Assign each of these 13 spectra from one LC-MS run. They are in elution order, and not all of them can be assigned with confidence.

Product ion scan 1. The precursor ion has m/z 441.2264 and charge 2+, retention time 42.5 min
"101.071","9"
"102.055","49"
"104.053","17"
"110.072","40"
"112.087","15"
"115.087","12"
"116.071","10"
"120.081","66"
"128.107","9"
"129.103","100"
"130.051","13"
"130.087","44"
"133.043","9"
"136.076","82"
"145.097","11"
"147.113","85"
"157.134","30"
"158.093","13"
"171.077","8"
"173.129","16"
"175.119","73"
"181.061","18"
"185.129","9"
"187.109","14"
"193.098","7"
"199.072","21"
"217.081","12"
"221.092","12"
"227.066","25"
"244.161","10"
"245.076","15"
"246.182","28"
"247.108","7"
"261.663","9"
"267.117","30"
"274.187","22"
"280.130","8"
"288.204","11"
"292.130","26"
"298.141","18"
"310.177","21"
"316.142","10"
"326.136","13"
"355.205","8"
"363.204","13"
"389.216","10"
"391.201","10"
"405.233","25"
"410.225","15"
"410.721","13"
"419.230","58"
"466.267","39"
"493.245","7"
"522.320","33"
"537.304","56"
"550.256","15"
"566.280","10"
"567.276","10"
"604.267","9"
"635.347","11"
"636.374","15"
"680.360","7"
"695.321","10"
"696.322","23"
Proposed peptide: EDVAGYVK selected as M+1, probability 99%
Neutral mass: 880.438 Da (M+1 peak)
Peak assignments: a(1) at 102.055, y(1)-H2O at 129.103, y(1)-NH3 at 130.087, Y immonium at 136.076, y(1) at 147.113, a(2) at 217.081, b(2)-H2O at 227.066, b(2) at 245.076, y(2) at 246.182, int AGY at 292.130, y(6)-NH3^2 at 310.177, b(3)-H2O at 326.136, int VAGY at 391.201, y(4) at 466.267, y(5) at 537.304, y(6) at 636.374

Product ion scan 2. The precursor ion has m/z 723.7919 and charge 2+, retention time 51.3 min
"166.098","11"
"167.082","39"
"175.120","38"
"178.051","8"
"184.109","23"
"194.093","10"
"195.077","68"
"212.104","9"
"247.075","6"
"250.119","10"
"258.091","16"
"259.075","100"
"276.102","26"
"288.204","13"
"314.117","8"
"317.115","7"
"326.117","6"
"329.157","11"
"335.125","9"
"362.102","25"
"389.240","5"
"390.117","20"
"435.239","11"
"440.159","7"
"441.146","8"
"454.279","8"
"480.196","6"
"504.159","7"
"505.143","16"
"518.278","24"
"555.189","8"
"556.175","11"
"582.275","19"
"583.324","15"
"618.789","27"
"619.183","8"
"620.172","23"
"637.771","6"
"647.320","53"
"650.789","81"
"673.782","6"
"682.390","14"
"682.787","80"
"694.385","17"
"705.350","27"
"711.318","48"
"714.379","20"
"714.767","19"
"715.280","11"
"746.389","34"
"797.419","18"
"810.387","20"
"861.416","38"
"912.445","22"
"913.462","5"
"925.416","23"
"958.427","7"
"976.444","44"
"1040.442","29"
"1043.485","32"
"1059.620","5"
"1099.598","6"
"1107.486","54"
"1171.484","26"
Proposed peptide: QM(ox)MDDVEMM(diox)IR, probability 50%; or QM(ox)MDDVEM(diox)MIR, probability 40%
The doubt is over which residue is modified.
Neutral mass: 1445.569 Da
Peak assignments, assuming the first: y(1) at 175.120, b(2)-CH4SO at 212.104, b(2)-H2O at 258.091, b(2)-NH3 at 259.075, b(2) at 276.102, y(2) at 288.204, int MDD at 362.102, b(3)-NH3 at 390.117, b(4)-H2O at 504.159, b(4)-NH3 at 505.143, y(4) at 582.275, b(5)-H2O at 619.183, b(5)-NH3 at 620.172, y(5) at 711.318, p-NH3^2 at 715.280, y(6) at 810.387, y(7) at 925.416, y(8) at 1040.442, y(9) at 1171.484

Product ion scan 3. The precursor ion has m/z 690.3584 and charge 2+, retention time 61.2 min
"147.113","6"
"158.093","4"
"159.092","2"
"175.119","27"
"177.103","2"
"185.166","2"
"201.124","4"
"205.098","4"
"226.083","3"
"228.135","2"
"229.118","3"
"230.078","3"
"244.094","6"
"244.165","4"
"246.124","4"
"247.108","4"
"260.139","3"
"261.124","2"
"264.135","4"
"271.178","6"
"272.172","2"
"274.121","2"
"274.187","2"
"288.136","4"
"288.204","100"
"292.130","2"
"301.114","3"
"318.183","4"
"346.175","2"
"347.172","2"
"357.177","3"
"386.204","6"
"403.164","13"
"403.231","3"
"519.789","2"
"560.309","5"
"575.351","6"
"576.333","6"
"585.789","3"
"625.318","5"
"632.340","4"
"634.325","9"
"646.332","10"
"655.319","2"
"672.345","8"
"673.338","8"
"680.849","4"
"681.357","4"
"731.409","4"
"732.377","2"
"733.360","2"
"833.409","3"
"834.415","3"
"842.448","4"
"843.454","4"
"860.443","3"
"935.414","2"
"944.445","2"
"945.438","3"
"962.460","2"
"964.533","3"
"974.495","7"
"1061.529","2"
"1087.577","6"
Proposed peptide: QYLNETNELVR selected as M+1, probability 90%
Neutral mass: 1378.702 Da (M+1 peak)
Peak assignments: y(1)-NH3 at 158.093, y(1) at 175.119, a(2) at 264.135, b(2)-H2O at 274.121, y(2) at 274.187, b(2) at 292.130, p-H2O^2 at 680.849, p-H2O^2 iso1 at 681.357, y(6) at 731.409, y(7)-H2O at 842.448, y(7)-H2O iso1 at 843.454, y(7) at 860.443, y(8) at 974.495, y(9) at 1087.577

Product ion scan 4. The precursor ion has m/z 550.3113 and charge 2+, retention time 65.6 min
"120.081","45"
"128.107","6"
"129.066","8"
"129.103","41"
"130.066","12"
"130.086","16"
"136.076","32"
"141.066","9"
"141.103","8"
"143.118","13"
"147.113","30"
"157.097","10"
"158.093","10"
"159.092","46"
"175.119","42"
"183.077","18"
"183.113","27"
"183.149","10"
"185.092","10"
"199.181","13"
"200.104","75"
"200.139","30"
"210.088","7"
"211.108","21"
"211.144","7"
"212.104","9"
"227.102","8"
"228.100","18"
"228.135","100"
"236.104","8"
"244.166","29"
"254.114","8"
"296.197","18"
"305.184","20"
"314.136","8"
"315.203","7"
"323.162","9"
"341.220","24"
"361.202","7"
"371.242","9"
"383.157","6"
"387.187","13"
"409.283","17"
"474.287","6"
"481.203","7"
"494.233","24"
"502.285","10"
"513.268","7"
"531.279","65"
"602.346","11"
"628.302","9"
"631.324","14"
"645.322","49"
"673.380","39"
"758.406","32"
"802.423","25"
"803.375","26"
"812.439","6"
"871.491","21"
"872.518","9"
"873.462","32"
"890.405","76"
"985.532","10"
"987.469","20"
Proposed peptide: LNLINPESAK selected as M+1, probability 99%
Neutral mass: 1098.608 Da (M+1 peak)
Peak assignments: y(1)-H2O at 129.103, y(1)-NH3 at 130.086, y(1) at 147.113, a(2) at 200.139, b(2)-NH3 at 211.108, b(2) at 228.135, y(3) at 305.184, int PES at 314.136, y(6)^2 at 323.162, b(3) at 341.220, y(5)-H2O at 513.268, y(5) at 531.279, y(6) at 645.322, y(7) at 758.406, y(8) at 871.491, y(9) at 985.532

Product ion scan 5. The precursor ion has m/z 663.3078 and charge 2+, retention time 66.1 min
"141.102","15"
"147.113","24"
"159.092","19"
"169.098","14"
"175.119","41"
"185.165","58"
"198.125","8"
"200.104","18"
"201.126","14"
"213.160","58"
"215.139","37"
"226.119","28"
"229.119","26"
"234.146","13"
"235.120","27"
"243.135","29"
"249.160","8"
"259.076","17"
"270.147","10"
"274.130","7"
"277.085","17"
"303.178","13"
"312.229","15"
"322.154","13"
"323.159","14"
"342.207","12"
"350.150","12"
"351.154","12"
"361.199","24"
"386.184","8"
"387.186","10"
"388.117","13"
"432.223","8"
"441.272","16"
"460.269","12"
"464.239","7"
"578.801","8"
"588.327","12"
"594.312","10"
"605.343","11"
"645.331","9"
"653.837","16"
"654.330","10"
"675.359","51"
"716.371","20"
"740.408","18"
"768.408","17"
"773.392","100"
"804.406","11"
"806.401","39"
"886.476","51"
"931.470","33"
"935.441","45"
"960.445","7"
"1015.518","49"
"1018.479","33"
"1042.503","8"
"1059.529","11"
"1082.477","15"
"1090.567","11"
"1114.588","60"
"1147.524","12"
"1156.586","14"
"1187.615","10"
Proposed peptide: IEM(ox)EMSQVWR selected as M+1, probability 99%
Neutral mass: 1324.601 Da (M+1 peak)
Peak assignments: W immonium at 159.092, y(1) at 175.119, a(2) at 215.139, b(2) at 243.135, y(2) at 361.199, y(3) at 460.269, y(4) at 588.327, y(5) at 675.359, y(6) at 806.401, y(7) at 935.441, y(8)-CH4SO at 1018.479, y(8) at 1082.477, y(9)-CH4SO at 1147.524

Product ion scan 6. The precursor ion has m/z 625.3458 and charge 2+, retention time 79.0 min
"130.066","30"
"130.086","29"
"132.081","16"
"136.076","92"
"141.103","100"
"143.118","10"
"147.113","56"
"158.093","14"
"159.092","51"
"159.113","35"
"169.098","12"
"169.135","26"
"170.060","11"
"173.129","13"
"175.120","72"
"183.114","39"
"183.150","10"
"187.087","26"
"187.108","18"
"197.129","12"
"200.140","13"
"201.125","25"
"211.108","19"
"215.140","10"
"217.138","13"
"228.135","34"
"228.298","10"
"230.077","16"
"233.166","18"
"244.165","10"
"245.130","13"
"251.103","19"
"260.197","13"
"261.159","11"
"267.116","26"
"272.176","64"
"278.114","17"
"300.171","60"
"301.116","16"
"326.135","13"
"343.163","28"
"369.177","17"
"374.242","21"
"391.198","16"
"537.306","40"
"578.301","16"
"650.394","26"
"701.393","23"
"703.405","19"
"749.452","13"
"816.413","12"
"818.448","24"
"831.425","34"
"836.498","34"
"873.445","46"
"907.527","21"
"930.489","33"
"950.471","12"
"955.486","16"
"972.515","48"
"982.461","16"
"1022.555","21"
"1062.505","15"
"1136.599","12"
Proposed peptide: LNDASVLYNLK, probability 99%
Precursor mass error: +4.5 ppm
Neutral mass: 1248.677 Da
Cleavage: one end was not made by the enzyme
Peak assignments: y(1)-NH3 at 130.086, Y immonium at 136.076, y(1) at 147.113, a(2) at 200.140, b(2)-NH3 at 211.108, b(2) at 228.135, y(2) at 260.197, int NDA at 301.116, b(3)-NH3 at 326.135, b(3) at 343.163, y(3) at 374.242, int LYN at 391.198, y(4) at 537.306, y(5) at 650.394, y(6) at 749.452, y(7) at 836.498, y(8) at 907.527, y(9) at 1022.555, y(10) at 1136.599

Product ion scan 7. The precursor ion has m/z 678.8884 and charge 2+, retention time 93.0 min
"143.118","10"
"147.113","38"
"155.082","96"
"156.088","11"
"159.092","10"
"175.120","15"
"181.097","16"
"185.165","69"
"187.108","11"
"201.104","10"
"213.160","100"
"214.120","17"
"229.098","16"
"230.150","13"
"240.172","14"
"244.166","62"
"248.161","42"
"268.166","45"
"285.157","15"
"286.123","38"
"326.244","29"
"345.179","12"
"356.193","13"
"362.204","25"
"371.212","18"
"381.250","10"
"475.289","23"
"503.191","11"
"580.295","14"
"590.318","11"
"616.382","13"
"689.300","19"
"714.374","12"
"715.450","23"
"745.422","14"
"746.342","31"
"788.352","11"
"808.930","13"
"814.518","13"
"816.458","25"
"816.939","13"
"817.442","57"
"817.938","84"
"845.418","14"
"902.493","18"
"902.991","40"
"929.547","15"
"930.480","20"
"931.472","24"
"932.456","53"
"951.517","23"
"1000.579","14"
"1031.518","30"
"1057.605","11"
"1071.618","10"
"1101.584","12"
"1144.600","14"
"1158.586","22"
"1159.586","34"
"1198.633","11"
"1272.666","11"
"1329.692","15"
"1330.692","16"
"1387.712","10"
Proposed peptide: AAAAAALAAADTVLR selected as M+1, probability 90%
Neutral mass: 1355.762 Da (M+1 peak)
Peak assignments: y(1) at 175.120, b(3) at 214.120, b(4) at 285.157, b(5) at 356.193, y(7) at 745.422, y(8) at 816.458, y(9) at 929.547, y(10) at 1000.579, y(11) at 1071.618

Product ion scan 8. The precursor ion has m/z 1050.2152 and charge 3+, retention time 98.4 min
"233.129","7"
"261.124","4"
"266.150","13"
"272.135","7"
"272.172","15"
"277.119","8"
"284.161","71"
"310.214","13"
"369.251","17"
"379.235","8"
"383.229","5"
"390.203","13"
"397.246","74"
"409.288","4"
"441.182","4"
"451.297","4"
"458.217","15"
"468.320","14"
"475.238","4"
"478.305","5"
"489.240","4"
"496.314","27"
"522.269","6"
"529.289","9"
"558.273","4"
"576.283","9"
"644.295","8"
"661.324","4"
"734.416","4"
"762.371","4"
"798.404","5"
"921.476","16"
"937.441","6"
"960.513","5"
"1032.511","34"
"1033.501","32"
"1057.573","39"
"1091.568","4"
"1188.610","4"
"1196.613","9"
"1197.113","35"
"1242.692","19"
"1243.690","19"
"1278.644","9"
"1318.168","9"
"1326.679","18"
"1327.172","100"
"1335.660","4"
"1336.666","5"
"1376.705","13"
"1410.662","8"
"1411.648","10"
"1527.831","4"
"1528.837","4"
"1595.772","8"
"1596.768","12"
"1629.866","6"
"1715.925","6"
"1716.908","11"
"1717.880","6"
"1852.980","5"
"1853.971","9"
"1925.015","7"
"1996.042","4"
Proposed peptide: no reliable match
Neutral mass: 3147.624 Da

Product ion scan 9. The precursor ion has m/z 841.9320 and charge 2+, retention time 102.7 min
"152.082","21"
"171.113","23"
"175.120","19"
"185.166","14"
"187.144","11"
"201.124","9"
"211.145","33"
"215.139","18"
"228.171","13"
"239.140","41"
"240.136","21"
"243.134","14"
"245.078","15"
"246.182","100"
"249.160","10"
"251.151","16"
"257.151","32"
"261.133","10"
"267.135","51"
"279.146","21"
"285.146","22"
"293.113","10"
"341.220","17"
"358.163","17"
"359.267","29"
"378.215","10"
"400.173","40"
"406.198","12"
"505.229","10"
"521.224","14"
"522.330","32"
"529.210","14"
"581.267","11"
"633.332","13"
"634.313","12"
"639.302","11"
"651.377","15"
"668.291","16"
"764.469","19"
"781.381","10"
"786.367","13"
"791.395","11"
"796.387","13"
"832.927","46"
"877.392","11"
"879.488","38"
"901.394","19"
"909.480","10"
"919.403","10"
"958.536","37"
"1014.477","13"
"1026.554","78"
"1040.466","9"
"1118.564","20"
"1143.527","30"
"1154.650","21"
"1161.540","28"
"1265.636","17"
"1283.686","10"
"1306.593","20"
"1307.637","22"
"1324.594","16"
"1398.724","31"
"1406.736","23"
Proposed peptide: (ac)-LEDEKFDLEYIVK, probability 90%
Precursor mass error: +2.6 ppm
Neutral mass: 1681.849 Da
Peak assignments: int LE-CO at 215.139, y(2)-H2O at 228.171, int LE at 243.134, int ED at 245.078, y(2) at 246.182, a(2) at 257.151, b(2)-H2O at 267.135, b(2) at 285.146, int EY at 293.113, int DLE at 358.163, y(3) at 359.267, b(3) at 400.173, int LEY at 406.198, int FDLE at 505.229, int DLEY at 521.224, y(4) at 522.330, b(4) at 529.210, b(9)^2 at 581.267, b(5)-H2O at 639.302, y(5) at 651.377, y(6) at 764.469, b(6)-H2O at 786.367, p-H2O^2 at 832.927, y(7) at 879.488, b(7)-H2O at 901.394, b(7) at 919.403, b(8)-H2O at 1014.477, y(8) at 1026.554, b(9)-H2O at 1143.527, y(9) at 1154.650, b(9) at 1161.540, y(10) at 1283.686, b(10)-H2O at 1306.593, b(10) at 1324.594, y(11) at 1398.724

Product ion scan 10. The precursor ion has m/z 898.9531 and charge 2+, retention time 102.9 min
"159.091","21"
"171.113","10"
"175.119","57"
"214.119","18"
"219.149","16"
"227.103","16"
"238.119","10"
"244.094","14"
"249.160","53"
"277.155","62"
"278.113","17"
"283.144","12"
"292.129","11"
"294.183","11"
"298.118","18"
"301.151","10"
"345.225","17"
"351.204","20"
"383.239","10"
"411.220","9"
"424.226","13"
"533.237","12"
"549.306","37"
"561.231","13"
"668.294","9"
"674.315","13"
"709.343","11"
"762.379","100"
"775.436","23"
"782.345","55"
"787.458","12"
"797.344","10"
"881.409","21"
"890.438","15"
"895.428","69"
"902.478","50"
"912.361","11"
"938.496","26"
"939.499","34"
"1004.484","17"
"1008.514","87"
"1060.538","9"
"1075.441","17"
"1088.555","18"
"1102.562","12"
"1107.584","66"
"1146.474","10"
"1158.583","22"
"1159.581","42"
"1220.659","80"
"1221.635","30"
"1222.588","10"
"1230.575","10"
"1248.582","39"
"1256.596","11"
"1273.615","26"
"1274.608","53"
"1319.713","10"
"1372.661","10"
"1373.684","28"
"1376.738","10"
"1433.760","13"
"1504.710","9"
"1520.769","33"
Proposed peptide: LYFVDGYYGTLETVR selected as M+1, probability 99%
Neutral mass: 1795.892 Da (M+1 peak)
Peak assignments: y(1) at 175.119, a(2) at 249.160, b(2) at 277.155, b(3) at 424.226, y(7) at 775.436, y(8) at 938.496, y(8) iso1 at 939.499, y(10) at 1158.583, y(10) iso1 at 1159.581, y(11)-NH3 at 1256.596, y(11) at 1273.615, b(11)-H2O at 1274.608, y(12) at 1372.661, b(13)-H2O at 1504.710

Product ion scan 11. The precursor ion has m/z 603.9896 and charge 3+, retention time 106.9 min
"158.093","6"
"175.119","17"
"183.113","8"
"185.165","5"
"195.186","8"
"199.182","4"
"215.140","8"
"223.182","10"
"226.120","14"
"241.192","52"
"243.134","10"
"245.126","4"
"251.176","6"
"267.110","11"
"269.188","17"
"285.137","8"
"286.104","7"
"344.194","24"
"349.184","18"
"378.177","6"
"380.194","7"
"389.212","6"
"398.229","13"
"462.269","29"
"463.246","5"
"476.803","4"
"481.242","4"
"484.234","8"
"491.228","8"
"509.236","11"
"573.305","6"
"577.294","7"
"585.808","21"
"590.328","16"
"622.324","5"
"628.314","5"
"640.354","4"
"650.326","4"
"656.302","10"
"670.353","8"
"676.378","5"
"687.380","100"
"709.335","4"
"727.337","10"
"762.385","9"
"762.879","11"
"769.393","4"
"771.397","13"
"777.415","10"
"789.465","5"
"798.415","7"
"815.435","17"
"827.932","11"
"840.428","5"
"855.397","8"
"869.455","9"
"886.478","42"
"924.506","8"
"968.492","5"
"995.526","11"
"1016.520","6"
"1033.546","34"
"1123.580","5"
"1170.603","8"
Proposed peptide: (ac)-LLELEHFAQPQISSR, probability 80%
Neutral mass: 1808.947 Da
Peak assignments: y(1)-NH3 at 158.093, y(1) at 175.119, int LE-CO at 215.140, int QP at 226.120, a(2) at 241.192, int LE at 243.134, y(2)-NH3 at 245.126, b(2)-H2O at 251.176, int EH at 267.110, b(2) at 269.188, int HF at 285.137, y(6)^2 at 344.194, y(3) at 349.184, int LEH at 380.194, b(6)^2 at 389.212, b(3) at 398.229, y(4) at 462.269, int HFAQ at 484.234, int ELEH at 509.236, y(5)-NH3 at 573.305, y(10)-NH3^2 at 577.294, y(10)^2 at 585.808, y(5) at 590.328, b(5) at 640.354, y(11)^2 at 650.326, y(6)-NH3 at 670.353, y(6) at 687.380, y(13)-H2O^2 at 762.385, y(13)-NH3^2 at 762.879, y(13)^2 at 771.397, b(6) at 777.415, y(7)-NH3 at 798.415, y(7) at 815.435, y(14)^2 at 827.932, y(8)-NH3 at 869.455, y(8) at 886.478, b(8) at 995.526, y(9)-NH3 at 1016.520, y(9) at 1033.546, b(9) at 1123.580, y(10) at 1170.603

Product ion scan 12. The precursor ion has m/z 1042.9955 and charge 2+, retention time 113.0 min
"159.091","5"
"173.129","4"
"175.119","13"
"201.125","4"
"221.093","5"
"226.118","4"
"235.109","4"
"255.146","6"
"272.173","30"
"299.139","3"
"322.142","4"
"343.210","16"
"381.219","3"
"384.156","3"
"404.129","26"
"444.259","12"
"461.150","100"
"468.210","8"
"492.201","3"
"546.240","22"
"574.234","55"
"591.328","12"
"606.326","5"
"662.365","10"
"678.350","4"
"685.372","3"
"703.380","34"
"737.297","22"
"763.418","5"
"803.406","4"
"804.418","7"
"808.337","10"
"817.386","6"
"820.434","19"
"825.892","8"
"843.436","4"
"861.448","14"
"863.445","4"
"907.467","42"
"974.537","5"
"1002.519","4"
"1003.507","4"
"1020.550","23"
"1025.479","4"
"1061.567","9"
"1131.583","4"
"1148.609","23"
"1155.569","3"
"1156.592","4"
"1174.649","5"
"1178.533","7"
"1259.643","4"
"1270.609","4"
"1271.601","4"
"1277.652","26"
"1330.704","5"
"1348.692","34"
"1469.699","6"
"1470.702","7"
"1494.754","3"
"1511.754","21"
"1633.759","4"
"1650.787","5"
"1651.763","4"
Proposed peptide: C(pyrocam)PYGLYAEQLSGTAFTAPR, probability 70%
Neutral mass: 2083.976 Da
Peak assignments: int LS-CO at 173.129, y(1) at 175.119, int LS at 201.125, int YG at 221.093, int YA at 235.109, y(2)-NH3 at 255.146, y(2) at 272.173, y(3) at 343.210, b(3) at 404.129, y(4) at 444.259, b(4) at 461.150, a(5) at 546.240, b(5) at 574.234, y(5) at 591.328, y(6) at 662.365, b(6) at 737.297, y(7) at 763.418, y(8)-NH3 at 803.406, b(7) at 808.337, y(8) at 820.434, y(9) at 907.467, y(10) at 1020.550, y(11)-NH3 at 1131.583, y(11) at 1148.609, b(10) at 1178.533, y(12)-H2O at 1259.643, y(12) at 1277.652, y(13) at 1348.692, y(14) at 1511.754

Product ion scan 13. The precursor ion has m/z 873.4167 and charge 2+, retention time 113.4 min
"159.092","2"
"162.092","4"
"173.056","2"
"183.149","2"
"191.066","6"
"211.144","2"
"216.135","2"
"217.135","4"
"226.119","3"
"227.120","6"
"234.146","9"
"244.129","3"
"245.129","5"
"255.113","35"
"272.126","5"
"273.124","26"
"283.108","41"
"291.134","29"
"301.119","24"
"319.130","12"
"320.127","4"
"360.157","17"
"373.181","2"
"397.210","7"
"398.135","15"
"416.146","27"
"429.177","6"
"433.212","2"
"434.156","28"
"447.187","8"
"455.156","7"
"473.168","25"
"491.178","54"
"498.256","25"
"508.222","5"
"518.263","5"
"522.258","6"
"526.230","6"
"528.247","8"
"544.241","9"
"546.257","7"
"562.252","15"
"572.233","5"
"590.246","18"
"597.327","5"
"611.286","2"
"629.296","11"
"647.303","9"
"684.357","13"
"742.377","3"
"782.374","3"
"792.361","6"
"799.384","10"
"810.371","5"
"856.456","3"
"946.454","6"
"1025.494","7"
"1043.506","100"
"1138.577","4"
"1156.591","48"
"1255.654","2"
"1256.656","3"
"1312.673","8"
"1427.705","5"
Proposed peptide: (ac)-EFDGVLPFDSVTYSK, probability 80%
Neutral mass: 1744.819 Da
Peak assignments: int DG at 173.056, int LP-CO at 183.149, int LP at 211.144, y(2)-H2O at 216.135, int PF-CO at 217.135, y(2) at 234.146, int PF at 245.129, int DGV at 272.126, a(2) at 291.134, b(2)-H2O at 301.119, b(2) at 319.130, int FDG at 320.127, int PFD at 360.157, y(3) at 397.210, b(3)-H2O at 416.146, b(3) at 434.156, int PFDS at 447.187, b(4)-H2O at 473.168, b(4) at 491.178, y(4) at 498.256, y(9)^2 at 522.258, int PFDSV at 546.257, a(5) at 562.252, b(5)-H2O at 572.233, b(5) at 590.246, y(5) at 597.327, int PFDSVT at 647.303, y(6) at 684.357, b(7)-H2O at 782.374, y(7) at 799.384, y(8) at 946.454, y(9)-H2O at 1025.494, y(9) at 1043.506, y(10)-H2O at 1138.577, y(10) at 1156.591, y(11) at 1255.654, y(11) iso1 at 1256.656, y(12) at 1312.673, y(13) at 1427.705

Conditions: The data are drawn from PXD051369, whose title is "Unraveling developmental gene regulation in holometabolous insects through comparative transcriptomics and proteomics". The sample originates from Bombyx mori. Experimental condition: material: whole animal; time: pupa, day 3 post-pupation; stage: pupa. Protein cleavage by trypsin. The measurements used Orbitrap Exploris 480 as the mass spectrometer and HCD for fragmentation.